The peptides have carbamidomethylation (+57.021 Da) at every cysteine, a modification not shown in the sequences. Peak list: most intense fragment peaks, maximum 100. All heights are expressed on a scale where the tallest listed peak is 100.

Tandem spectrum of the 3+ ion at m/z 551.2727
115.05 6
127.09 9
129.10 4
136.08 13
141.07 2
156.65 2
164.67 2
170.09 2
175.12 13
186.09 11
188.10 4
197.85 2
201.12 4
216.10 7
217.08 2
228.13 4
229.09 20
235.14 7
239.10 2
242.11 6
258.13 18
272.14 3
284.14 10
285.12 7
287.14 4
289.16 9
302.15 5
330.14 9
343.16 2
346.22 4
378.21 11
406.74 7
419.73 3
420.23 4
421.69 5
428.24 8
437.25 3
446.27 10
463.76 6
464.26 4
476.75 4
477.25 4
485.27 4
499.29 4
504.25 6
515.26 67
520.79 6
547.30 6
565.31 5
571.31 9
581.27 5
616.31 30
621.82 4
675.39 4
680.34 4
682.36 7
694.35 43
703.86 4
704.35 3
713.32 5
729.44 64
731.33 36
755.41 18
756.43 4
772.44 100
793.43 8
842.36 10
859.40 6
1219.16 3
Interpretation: INHTVEVQDTPENR (prob. 99%)
Molecular formula: C68H110N22O26 | Backbone bonds with an ion: 9 of 13 | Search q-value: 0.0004 | Observed mass: 1650.796 Da | Order taken from the database: I1-N2, H3-V5, P11-E12
Peak assignments: 175.12 [y1], 228.13 [b2], 258.13 [y4++], 272.14 [y2-NH3], 289.16 [y2], 343.16 [internal-VQD], 515.26 [y4], 547.30 [b5-H2O], 565.31 [b5], 616.31 [y5], 694.35 [b6], 713.32 [y6-H2O], 731.33 [y6], 793.43 [b7], 842.36 [y7-NH3], 859.40 [y7]

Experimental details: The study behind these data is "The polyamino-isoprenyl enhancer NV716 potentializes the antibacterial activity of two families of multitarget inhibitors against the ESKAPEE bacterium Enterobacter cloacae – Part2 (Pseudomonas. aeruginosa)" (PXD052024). Source species: Pseudomonas aeruginosa BWHPSA046. Conditions of this sample: strain: PAO1; material: total cell lysate; extract: streptavidin enrichment of desthiobiotin-clicked proteins. Protease used: trypsin. Mass spectrometer used: Q Exactive Plus. Fragments with a clear isotope pattern were recalculated as singly charged ions.